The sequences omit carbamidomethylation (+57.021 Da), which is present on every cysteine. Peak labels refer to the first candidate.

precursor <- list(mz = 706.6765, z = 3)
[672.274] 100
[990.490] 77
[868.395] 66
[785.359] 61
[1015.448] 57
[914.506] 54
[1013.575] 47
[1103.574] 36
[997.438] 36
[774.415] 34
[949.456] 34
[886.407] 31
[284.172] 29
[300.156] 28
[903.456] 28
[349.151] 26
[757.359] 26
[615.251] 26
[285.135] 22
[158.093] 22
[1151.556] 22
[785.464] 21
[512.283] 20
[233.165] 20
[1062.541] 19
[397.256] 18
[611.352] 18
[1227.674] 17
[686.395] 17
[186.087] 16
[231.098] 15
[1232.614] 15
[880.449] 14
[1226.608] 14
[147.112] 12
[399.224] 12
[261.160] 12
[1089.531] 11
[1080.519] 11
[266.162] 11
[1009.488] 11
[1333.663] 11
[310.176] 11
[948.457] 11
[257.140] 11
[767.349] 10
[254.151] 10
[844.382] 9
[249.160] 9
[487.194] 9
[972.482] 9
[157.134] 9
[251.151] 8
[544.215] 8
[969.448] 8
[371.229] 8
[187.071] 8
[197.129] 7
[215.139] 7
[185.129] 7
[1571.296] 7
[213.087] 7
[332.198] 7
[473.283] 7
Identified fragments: 672.274 [b7] | 990.490 [y8] | 868.395 [b9-H2O] | 785.359 [b8] | 1015.448 [b10] | 1103.574 [y9] | 997.438 [b10-H2O] | 774.415 [y6] | 886.407 [b9] | 284.172 [y2] | 903.456 [y7] | 757.359 [a8] | 615.251 [b6] | 285.135 [b2] | 512.283 [y4] | 397.256 [y3] | 611.352 [y5] | 186.087 [int GAG] | 231.098 [int TE] | 1232.614 [y10] | 147.112 [y1] | 266.162 [y2-H2O] | 1333.663 [y11] | 257.140 [a2] | 767.349 [b8-H2O] | 487.194 [b4] | 972.482 [y8-H2O] | 251.151 [int LH] | 544.215 [b5] | 197.129 [int LT-H2O] | 215.139 [int LT] | 213.087 [int TE-H2O]
Candidate: HFSDGAGLTELSEYVDLHK 99%
PTMs: none; Formula: C94H140N24O32; Theoretical neutral mass: 2117.0065 Da; Mass error: +0.5 ppm; Explained intensity: 62%; Bond coverage: 16 of 18; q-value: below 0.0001; From protein: IclR family transcriptional regulator (FUT82_01070, A0A0B7GR57); Observed mass: 2117.008 Da; Order taken from the database: H1-F2, S3-D4
Likely also present: ALDVVEVNVANLR/2 at m/z 706.40, with 185.129 [b2] | 300.156 [b3] | 399.224 [b4] | 473.283 [y4] | 686.395 [y6] | 785.464 [y7] | 914.506 [y8] | 1013.575 [y9] | 1227.674 [y11]

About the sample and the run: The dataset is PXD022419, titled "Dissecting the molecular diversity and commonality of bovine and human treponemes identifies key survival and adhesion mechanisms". Conditions of this sample: organism: Treponema phagedenis; material: cell pellet. The protease here was trypsin. What were the spectra measured on? Q Exactive.